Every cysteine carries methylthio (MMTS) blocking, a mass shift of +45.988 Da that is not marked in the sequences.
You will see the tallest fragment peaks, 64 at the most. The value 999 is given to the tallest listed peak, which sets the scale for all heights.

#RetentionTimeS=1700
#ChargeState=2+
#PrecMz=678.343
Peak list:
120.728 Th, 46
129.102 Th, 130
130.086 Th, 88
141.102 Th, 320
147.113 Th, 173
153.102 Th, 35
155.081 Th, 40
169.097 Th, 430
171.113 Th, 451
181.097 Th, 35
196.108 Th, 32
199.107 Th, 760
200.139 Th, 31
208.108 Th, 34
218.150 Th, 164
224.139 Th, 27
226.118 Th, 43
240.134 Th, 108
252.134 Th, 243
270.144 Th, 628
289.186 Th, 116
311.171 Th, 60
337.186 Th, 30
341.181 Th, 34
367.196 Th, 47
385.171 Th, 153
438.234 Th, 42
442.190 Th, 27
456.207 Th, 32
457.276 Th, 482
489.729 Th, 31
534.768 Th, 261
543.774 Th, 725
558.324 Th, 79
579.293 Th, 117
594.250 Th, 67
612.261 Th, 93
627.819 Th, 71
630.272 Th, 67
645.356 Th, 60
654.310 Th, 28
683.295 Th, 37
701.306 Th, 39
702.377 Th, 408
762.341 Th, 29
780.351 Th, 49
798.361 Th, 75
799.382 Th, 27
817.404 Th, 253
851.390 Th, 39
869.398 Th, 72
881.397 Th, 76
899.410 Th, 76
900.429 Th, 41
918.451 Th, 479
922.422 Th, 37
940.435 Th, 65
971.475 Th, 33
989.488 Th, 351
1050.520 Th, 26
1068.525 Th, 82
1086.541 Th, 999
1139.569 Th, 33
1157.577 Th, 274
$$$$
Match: TPAPATN[Deamidated]GSTPAAAK
Estimated probability: 99%
Other contenders: n/a
Monoisotopic mass: 1354.6729 Da
Fragment assignments:
1086.541  y12
199.107  b2
543.774  y12^2+
270.144  b3
457.276  y5
918.451  y10
171.113  a2
169.097  PA internal
702.377  y8
989.488  y11
141.102  PA-CO internal
1157.577  y13
534.768  y12-H2O^2+
817.404  y9
252.134  b3-H2O
147.113  y1
218.150  y2
385.171  PATN[Deamidated] internal
129.102  y1-H2O
579.293  y13^2+
289.186  y3
240.134  APA internal
130.086  y1-NH3
1068.525  y12-H2O
558.324  y6
899.410  b10
881.397  b10-H2O
798.361  b9
627.819  y14^2+
311.171  PAAA internal
645.356  y7
780.351  b9-H2O
367.196  b4
438.234  b5
181.097  b2-H2O
341.181  APAT internal
1139.569  y13-H2O
971.475  y11-H2O
200.139  y2-H2O
337.186  PAPA internal
654.310  b7
442.190  PATN[Deamidated]G internal

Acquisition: The biological source of the sample is Marchantia polymorpha. The enzyme used for digestion was trypsin. Fragmentation by HCD; spectra measured on Orbitrap Exploris 480.